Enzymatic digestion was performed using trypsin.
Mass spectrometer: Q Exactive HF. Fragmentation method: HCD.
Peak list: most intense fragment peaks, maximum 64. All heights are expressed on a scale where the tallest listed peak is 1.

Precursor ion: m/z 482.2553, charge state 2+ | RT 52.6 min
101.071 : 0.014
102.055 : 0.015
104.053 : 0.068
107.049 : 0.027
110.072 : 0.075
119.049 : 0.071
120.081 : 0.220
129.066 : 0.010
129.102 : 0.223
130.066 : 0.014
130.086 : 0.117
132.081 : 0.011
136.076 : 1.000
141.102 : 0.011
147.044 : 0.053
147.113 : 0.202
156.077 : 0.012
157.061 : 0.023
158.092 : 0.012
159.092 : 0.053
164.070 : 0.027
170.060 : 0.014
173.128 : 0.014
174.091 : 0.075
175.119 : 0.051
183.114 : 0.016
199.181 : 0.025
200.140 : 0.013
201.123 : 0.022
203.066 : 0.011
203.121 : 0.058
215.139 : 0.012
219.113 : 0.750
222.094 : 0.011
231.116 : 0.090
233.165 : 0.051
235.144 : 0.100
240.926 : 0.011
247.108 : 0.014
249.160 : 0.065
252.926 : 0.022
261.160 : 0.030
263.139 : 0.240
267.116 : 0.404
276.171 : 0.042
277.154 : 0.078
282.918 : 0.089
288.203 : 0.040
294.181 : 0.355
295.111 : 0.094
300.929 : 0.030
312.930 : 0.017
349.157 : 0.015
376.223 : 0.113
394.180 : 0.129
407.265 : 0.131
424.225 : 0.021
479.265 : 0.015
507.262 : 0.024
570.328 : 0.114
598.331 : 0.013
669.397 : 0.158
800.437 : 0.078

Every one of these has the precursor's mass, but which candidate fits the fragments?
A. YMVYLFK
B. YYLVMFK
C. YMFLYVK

Answer: A
In terms of matched b and y ions, the counts are 8 for A, 3 for B and 4 for C.

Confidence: confident
Fragment matches: 104.053 imm. M | 120.081 imm. F | 129.102 y1-H2O | 130.086 y1-NH3 | 136.076 imm. Y | 147.113 y1 | 203.121 internal-MV-CO | 231.116 internal-MV | 233.165 internal-LF-CO | 235.144 internal-VY-CO | 261.160 internal-LF | 263.139 internal-VY | 267.116 a2 | 276.171 y2-H2O | 277.154 y2-NH3 | 294.181 y2 | 295.111 b2 | 376.223 internal-VYL | 394.180 b3 | 407.265 y3 | 424.225 internal-YLF | 507.262 internal-MVYL | 570.328 y4 | 669.397 y5 | 800.437 y6